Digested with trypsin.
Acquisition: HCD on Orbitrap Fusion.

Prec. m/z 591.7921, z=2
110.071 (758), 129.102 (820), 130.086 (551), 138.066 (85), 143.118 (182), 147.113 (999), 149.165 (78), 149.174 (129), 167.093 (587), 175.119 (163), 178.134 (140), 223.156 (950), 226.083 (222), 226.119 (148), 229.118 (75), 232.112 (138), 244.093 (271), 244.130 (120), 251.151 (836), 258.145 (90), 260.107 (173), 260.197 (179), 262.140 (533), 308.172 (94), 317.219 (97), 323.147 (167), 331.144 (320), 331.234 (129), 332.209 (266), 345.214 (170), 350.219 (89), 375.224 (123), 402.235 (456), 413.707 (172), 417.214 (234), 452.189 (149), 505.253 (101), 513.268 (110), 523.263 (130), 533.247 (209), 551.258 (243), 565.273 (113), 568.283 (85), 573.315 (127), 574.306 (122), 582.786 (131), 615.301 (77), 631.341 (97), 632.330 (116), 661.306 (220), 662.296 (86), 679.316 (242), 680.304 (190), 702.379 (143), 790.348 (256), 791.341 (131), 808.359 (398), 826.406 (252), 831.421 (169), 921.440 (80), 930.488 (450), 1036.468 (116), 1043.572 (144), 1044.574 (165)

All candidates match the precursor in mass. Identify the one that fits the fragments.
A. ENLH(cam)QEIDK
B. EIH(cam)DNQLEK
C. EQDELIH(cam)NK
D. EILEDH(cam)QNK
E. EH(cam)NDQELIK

A, which is ENLH(cam)QEIDK. Matched ions (b and y): 12 for A, 3 for B, 2 for C, 2 for D and 3 for E.

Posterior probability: 0.90
Peak assignments:
* 147.113 = y_1
* 262.140 = y_2
* 375.224 = y_3
* 632.330 = y_5
* 826.406 = y_6
* 413.707 = y_6(2+)
* 244.093 = b_2
* 551.258 = b_4
* 679.316 = b_5
* 808.359 = b_6
* 921.440 = b_7
* 1036.468 = b_8
* 129.102 = y_1-18
* 130.086 = y_1-17
* 244.130 = y_2-18
* 615.301 = y_5-17
* 226.083 = b_2-18
* 533.247 = b_4-18
* 661.306 = b_5-18
* 662.296 = b_5-17
* 790.348 = b_6-18
* 523.263 = a_4
* 582.786 = precursor-18(2+)
* 229.118 = int(ID)
* 308.172 = int(LH(cam))
* 323.147 = int(H(cam)Q)
* 452.189 = int(H(cam)QE)
* 565.273 = int(LH(cam)QE)
* 110.071 = imm H